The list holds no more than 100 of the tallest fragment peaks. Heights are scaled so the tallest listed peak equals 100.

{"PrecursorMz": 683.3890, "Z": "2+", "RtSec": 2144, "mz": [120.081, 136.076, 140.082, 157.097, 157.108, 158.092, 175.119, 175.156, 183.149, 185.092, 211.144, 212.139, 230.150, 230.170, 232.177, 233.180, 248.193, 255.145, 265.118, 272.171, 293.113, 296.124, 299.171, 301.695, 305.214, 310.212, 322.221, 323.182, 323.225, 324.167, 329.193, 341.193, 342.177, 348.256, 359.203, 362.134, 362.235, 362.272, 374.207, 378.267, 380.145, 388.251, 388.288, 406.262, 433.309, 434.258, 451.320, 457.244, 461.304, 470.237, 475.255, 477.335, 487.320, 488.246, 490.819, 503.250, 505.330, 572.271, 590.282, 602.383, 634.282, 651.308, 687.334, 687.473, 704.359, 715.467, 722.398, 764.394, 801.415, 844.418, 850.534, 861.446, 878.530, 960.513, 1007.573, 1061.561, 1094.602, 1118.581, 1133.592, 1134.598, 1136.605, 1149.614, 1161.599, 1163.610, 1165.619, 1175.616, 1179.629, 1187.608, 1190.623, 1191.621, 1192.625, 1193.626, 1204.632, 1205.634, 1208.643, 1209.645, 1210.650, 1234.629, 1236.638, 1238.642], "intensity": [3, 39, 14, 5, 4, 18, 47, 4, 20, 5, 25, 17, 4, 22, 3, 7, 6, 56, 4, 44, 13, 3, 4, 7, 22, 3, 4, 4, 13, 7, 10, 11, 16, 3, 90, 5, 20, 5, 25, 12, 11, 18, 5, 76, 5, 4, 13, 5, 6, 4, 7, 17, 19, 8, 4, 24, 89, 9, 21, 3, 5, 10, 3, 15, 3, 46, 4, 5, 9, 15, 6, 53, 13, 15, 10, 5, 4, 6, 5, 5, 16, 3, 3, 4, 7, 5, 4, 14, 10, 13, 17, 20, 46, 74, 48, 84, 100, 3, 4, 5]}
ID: [+304.2071]-TVPIYESPR
Match probability: 50%
Other contenders: [+304.2071]-TVPLYESPR (prob. 50%)
Mass alone cannot separate the I and L versions.
Measured neutral mass: 1364.763 Da
Peak assignments for the first candidate:
imm. Y 136.08
int(SP-CO) 157.10
y1-H2O 157.11
y1-NH3 158.09
y1 175.12
int(PI-CO) 183.15
int(SP) 185.09
int(PI) 211.14
y2-NH3 255.15
int(YE-CO) 265.12
y2 272.17
int(YE) 293.11
cleaved tag 305.21
int(VPI) 310.21
y3-H2O 341.19
y3-NH3 342.18
y3 359.20
int(YES-H2O) 362.13
int(PIY) 374.21
a1 378.27
int(YES) 380.15
b1 406.26
y4-H2O 470.24
a2 477.34
b2-H2O 487.32
y4 488.25
int(PIYE) 503.25
b2 505.33
int(PIYES) 590.28
b3 602.38
y5-NH3 634.28
y5 651.31
int(PIYESP) 687.33
a4 687.47
b4 715.47
y6 764.39
y7-NH3 844.42
a5 850.53
y7 861.45
b5 878.53
y8 960.51
b6 1007.57
b7 1094.60

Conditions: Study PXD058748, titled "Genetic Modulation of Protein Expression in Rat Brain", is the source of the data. This sample is of Rattus norvegicus origin. The sample: material: whole brain. The digestion used trypsin. Recorded with HCD fragmentation (instrument: Orbitrap Fusion).